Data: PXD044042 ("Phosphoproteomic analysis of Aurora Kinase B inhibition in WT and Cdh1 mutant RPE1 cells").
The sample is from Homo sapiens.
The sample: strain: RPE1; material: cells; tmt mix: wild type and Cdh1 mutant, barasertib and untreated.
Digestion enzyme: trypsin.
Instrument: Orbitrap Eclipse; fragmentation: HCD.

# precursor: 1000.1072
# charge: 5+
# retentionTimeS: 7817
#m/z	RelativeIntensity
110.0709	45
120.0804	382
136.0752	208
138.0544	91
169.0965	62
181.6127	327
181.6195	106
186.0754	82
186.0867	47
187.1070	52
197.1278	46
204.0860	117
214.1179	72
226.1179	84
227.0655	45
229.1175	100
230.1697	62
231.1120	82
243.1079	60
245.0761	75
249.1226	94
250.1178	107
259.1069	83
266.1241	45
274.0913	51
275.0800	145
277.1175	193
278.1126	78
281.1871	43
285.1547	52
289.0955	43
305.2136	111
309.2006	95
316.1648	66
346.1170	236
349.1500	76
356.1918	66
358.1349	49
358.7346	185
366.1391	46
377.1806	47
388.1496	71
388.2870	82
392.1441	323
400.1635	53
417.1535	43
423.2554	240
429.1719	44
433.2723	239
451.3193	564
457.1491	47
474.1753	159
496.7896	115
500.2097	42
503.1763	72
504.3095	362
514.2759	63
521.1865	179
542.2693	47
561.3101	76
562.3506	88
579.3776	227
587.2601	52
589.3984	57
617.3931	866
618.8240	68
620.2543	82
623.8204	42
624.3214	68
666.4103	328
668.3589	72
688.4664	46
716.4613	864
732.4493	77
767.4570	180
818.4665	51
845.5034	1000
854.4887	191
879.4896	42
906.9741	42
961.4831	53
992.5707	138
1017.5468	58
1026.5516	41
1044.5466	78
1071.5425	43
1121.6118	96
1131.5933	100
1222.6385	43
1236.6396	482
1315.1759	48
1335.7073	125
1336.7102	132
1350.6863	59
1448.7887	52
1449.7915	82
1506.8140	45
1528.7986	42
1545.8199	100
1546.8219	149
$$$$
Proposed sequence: (tmtpro)-QALVEFEDVLGAC(cam)NAVNYAADNQIYIAGHPAFVNYSTSQK(tmtpro) - fairly confident
Chemical formula: C211[13C]14H341N53[15N]4O69S; Precursor mass error: -0.0 ppm; Matched intensity: 73%; Protein match: Heterogeneous nuclear ribonucleoprotein L (HNRNPL, P14866); Species: Homo sapiens; Residues the ladder does not order: G11-H29, P30-V33
Fragment ions:
- 110.0709: imm(H)
- 120.0804: imm(F)
- 136.0752: imm(Y)
- 169.0965: internal PA
- 186.0867: internal NA
- 214.1179: internal VN
- 227.0655: internal ED-H2O
- 229.1175: internal VE
- 243.1079: internal NQ
- 245.0761: internal ED
- 249.1226: internal EF-CO
- 250.1178: internal NY-CO
- 259.1069: internal EF-H2O
- 266.1241: internal AGH
- 275.0800: internal C(cam)N
- 277.1175: internal EF
- 278.1126: internal NY
- 285.1547: internal NAV
- 289.0955: internal GAC(cam)
- 305.2136: intact tag
- 316.1648: internal PAF
- 346.1170: internal AC(cam)N
- 349.1500: internal NYA
- 356.1918: internal NQI
- 358.1349: internal DNQ
- 377.1806: internal VNY
- 392.1441: internal FED
- 417.1535: internal AC(cam)NA
- 429.1719: internal ADNQ
- 433.2723: b1
- 451.3193: y1
- 504.3095: b2
- 521.1865: internal EFED
- 562.3506: y2-NH3
- 579.3776: y2
- 589.3984: a3
- 617.3931: b3
- 666.4103: y3
- 688.4664: a4
- 716.4613: b4
- 767.4570: y4
- 845.5034: b5
- 854.4887: y5
- 992.5707: b6
- 1017.5468: y6
- 1121.6118: b7
- 1131.5933: y7
- 1236.6396: b8
- 1335.7073: b9
- 1336.7102: b9 isotope
- 1448.7887: b10
- 1449.7915: b10 isotope
- 1528.7986: y11-NH3
- 1545.8199: y11
- 1546.8219: y11 isotope